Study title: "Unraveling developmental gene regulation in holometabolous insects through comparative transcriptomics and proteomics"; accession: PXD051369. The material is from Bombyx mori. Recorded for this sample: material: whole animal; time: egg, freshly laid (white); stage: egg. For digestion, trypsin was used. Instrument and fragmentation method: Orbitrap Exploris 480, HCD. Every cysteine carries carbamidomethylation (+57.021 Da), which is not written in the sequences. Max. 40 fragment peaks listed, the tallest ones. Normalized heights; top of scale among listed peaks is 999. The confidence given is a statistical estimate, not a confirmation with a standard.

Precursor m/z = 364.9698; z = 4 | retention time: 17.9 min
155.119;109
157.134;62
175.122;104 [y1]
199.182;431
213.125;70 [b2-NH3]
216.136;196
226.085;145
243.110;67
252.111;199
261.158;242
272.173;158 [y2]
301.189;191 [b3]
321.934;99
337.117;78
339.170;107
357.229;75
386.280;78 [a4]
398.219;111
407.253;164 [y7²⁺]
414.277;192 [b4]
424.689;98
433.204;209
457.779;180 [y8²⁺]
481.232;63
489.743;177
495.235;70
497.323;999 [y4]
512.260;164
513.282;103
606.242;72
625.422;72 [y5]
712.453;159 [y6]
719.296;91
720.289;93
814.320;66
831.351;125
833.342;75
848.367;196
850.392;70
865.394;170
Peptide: KTAIETTSKPKPR
Assignment confidence: 99%
Mods: none | Theoretical neutral mass: 1455.8409 Da | Precursor error: +6.3 ppm | Taxon: Bombyx mori | Measured neutral mass: 1455.850 Da